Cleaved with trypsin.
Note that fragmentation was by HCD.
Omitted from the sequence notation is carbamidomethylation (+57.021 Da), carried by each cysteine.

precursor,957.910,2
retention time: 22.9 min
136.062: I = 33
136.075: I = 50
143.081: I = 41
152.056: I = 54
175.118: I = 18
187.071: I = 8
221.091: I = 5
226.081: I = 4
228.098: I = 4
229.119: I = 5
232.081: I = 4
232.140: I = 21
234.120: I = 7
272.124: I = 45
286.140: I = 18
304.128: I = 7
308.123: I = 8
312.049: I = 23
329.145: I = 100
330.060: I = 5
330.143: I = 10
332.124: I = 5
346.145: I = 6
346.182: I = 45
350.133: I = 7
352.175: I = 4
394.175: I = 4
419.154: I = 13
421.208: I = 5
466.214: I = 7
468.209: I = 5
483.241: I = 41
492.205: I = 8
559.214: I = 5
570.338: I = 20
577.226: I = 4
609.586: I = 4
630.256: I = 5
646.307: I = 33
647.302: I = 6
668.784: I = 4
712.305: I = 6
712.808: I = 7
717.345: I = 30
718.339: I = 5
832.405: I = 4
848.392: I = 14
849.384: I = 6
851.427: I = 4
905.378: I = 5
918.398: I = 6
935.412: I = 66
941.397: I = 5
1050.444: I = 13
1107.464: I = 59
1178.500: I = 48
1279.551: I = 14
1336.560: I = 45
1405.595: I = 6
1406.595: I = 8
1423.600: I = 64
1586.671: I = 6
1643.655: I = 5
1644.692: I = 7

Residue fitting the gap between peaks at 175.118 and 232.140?
Subtraction gives 57.022, which matches the residue mass of glycine (G) (57.021).

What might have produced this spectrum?
(+43.01)-VEGYSGTAGDSMAYHNGR [high]

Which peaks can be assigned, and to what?
136.08 imm. Y, 143.08 b1, 175.12 y1, 187.07 int. EG, 221.09 int. GY, 232.14 y2, 272.12 b2, 308.12 int. GYS, 329.15 b3, 332.12 int. EGY-18, 346.18 y3, 350.13 int. EGY, 466.21 y4-17, 483.24 y4, 492.21 b4, 646.31 y5, 668.78 y13(2+), 712.31 y14(2+), 712.81 y14(2+)+i, 717.35 y6, 848.39 y7, 918.40 y8-17, 935.41 y8, 1050.44 y9, 1107.46 y10, 1178.50 y11, 1279.55 y12, 1336.56 y13, 1405.60 y14-18, 1406.60 y14-17, 1423.60 y14, 1586.67 y15

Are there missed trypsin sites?
Count: 0.

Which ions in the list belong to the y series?
y1, y2, y3, y4, y5, y6, y7, y8, y9, y10, y11, y12, y13, y14 and y15.

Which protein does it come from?
Tenascin (TNC, P24821), residues 2103 to 2120.